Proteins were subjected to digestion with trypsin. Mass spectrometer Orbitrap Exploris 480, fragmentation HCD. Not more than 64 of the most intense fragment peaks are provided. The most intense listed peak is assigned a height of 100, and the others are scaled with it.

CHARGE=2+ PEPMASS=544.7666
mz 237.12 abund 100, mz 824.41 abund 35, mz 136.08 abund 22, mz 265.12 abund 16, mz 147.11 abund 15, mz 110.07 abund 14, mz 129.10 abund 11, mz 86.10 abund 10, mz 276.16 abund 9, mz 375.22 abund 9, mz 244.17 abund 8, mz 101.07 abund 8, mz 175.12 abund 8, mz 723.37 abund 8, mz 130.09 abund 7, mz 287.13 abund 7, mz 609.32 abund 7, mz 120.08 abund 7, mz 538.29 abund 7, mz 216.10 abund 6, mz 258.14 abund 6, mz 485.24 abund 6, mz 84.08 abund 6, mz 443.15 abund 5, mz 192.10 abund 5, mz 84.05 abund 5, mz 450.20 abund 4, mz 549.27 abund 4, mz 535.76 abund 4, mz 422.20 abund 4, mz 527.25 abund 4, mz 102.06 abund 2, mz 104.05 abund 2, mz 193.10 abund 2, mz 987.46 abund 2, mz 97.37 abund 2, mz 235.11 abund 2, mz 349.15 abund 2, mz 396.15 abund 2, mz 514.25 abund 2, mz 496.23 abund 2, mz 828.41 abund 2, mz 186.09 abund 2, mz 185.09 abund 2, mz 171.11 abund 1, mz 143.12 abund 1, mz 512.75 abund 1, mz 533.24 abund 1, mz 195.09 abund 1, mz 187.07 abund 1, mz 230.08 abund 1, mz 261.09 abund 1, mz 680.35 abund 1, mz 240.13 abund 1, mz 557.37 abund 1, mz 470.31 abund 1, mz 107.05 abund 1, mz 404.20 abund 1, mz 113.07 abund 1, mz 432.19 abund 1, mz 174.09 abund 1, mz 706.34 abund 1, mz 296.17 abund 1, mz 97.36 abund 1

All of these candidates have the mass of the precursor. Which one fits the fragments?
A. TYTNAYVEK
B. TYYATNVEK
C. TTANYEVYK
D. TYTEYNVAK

Option A. Per candidate, the matched b and y ions number 9 for A, 6 for B, 3 for C and 5 for D.

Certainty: confident
Peaks accounted for: 237.12 a2; 824.41 y7; 136.08 imm Y; 265.12 b2; 147.11 y1; 129.10 y1-H2O; 276.16 y2; 375.22 y3; 723.37 y6; 130.09 y1-NH3; 287.13 int TNA; 609.32 y5; 538.29 y4; 216.10 int TN; 258.14 y2-H2O; 485.24 y8-H2O 2+; 84.08 imm K-NH3; 84.05 imm E-H2O; 450.20 int YTNA; 535.76 precursor-H2O 2+; 102.06 imm E; 987.46 y8; 235.11 int AY; 349.15 int NAY; 186.09 int NA; 533.24 b5-H2O; 404.20 y7-NH3 2+; 706.34 y6-NH3; 296.17 y5-H2O 2+